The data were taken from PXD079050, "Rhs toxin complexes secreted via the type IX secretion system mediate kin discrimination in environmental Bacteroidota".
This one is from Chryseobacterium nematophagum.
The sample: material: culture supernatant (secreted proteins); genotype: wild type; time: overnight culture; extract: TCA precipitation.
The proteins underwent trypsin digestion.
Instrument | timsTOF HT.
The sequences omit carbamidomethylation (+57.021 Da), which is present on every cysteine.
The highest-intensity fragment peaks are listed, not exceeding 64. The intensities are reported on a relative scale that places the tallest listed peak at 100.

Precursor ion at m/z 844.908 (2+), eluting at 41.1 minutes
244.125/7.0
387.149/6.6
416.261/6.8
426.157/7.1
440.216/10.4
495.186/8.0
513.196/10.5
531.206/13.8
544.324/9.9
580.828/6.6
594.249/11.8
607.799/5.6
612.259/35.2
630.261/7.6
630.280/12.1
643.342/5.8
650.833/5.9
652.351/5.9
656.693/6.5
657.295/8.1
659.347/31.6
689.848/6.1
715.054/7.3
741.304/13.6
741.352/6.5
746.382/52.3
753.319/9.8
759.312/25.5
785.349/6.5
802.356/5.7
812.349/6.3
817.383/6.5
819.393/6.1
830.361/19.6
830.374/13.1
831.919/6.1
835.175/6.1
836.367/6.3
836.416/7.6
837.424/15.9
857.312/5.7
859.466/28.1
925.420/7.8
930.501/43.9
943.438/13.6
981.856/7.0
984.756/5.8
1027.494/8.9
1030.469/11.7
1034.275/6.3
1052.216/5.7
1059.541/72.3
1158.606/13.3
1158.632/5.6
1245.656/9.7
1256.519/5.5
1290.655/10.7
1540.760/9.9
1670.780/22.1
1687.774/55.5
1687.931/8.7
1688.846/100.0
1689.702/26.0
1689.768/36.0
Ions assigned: y3 +LQR at 416.261, y4 +Q at 544.324, y5 +D at 659.347, y6 +S at 746.382, y7 +L at 859.466, y8 +A at 930.501, y9 +E at 1059.541, y10 +V at 1158.606, y11 +S at 1245.656, b4 at 387.149, b6 +GS at 531.206, b7 +V at 630.280, b8 +E at 759.312, b9 +A at 830.361, b10 +L at 943.438, b11 +S at 1030.469, b5-H2O at 426.157, b6-H2O at 513.196, b7-H2O at 612.259, b8-H2O at 741.304, b9-H2O at 812.349, b10-H2O at 925.420, b13-NH3 at 1256.519, a3 at 244.125, a9 at 802.356
Suggested sequence: GDVDGSVEALSDQLQR
ID confidence: 99%
PTMs: none
Formula: C68H113N21O29
Calculated monoisotopic mass: 1687.8013 Da
Explained intensity: 48%
Cleavages seen: 10 of 15
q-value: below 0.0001
Protein: Translation initiation factor IF-2 (infB, A0A3M7TCL1)
Location: 793-808
Taxon: Chryseobacterium nematophagum
Neutral mass: 1687.801 Da
Order not fixed by the main ion series: G1-D4, L14-R16